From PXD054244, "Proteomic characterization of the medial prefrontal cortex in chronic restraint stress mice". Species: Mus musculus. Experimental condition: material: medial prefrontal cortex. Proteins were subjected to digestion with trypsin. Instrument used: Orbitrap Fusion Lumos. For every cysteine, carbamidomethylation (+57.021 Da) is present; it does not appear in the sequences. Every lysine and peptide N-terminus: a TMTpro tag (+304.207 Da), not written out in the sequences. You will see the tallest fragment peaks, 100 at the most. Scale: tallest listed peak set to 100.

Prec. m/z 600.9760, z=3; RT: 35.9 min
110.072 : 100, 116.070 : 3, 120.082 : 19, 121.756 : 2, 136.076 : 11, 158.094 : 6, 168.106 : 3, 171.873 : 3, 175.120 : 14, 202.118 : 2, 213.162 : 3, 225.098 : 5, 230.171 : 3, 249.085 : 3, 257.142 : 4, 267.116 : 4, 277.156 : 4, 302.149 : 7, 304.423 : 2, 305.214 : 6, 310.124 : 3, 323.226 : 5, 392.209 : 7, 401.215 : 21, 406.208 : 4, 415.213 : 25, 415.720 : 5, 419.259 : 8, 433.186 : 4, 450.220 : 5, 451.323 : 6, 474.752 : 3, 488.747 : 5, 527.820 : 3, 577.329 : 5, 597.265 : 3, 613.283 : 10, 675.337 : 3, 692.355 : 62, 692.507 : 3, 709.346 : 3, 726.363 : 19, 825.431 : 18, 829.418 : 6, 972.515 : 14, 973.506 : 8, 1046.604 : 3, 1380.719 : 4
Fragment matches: y1 175.120, y4 450.220, y5 613.283, y6 726.363, y7 825.431, y8 972.515, b1 419.259, b3 577.329, b4 692.355, b5 829.418, b5²⁺ 415.213, b6²⁺ 488.747, y1-NH3 158.094, y3-NH3 302.149, y4-NH3 433.186, y6-NH3 709.346, b4-NH3 675.337, b5-H2O²⁺ 406.208, int VL 213.162, int LY 277.156, H immonium 110.072, F immonium 120.082, Y immonium 136.076, tag ion 305.214
What it could be:
1. NTGDHFVLYMGSR	0.99
Monoisotopic mass: 1799.8949 Da; Error: +6.2 ppm; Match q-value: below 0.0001